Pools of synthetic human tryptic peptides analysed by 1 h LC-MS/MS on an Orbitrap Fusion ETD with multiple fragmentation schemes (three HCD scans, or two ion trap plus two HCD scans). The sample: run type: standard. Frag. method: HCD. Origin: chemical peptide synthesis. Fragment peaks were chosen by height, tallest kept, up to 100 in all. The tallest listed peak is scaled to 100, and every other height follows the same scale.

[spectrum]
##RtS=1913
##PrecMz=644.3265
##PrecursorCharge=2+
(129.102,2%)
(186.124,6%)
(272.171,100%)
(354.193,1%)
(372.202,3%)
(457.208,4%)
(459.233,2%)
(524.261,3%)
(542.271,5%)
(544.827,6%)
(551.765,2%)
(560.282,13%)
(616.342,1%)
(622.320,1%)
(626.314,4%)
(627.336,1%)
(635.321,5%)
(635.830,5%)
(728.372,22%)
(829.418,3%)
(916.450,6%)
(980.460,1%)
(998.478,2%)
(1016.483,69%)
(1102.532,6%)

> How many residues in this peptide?
11 residues long.

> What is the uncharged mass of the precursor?
1286.638 Da, the result of (m/z minus 1.00728) times 2.

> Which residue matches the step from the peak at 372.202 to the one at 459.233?
The separation is 87.031, consistent with serine (S) at residue mass 87.032.

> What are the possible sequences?
GKWSTPPFDPR, almost certain

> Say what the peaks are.
y2+ = 272.171; b9+ = 1016.483; y6+ = 728.372; b5+ = 560.282; y9+ = 1102.532; b2+ = 186.124; y8+ = 916.450; parent-H2O++ = 635.321; b5-H2O+ = 542.271; PPFD internal = 457.208; b3+ = 372.202; y7+ = 829.418; b4+ = 459.233; b9-H2O+ = 998.478; y9++ = 551.765; b3-H2O+ = 354.193

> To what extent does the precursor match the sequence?
Since the calculated m/z is 644.3277, the error works out to -1.8 ppm.